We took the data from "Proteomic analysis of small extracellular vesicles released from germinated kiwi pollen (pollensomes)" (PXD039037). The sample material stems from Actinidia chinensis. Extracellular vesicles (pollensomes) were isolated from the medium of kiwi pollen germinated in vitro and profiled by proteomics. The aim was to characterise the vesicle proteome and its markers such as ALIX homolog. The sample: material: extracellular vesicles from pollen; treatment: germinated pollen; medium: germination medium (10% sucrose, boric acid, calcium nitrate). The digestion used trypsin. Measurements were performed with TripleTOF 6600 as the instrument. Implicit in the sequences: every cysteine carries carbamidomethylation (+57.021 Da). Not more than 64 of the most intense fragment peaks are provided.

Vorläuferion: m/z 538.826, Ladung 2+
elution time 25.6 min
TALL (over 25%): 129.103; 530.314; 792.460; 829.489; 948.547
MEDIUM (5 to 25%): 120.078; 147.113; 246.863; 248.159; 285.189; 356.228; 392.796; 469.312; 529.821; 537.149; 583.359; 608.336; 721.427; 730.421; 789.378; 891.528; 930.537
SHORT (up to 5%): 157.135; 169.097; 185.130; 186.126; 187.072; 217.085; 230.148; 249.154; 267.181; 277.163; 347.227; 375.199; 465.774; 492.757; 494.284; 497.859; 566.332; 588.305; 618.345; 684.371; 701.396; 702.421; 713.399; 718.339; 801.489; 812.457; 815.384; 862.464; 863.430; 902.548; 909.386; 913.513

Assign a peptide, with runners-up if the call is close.
KGVAINFVTK (firm, 99%)

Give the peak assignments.
* 129.103 = y1-18
* 147.113 = y1
* 157.135 = int(AI-28)
* 169.097 = b2-17
* 185.130 = int(AI)
* 186.126 = b2
* 230.148 = y2-18
* 248.159 = y2
* 267.181 = b3-18
* 285.189 = b3
* 347.227 = y3
* 356.228 = b4
* 375.199 = int(INF)
* 465.774 = b9(2+)
* 469.312 = b5
* 529.821 = precursor-18(2+)
* 530.314 = precursor-17(2+)
* 566.332 = b6-17
* 583.359 = b6
* 608.336 = y5
* 713.399 = b7-17
* 721.427 = y6
* 730.421 = b7
* 792.460 = y7
* 812.457 = b8-17
* 829.489 = b8
* 891.528 = y8
* 902.548 = a9
* 913.513 = b9-17
* 930.537 = b9
* 948.547 = y9

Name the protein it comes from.
RNA helicase (CEY00_Acc22620, A0A2R6Q323), residues 377 to 386 (other genes whose proteins hold it: 7).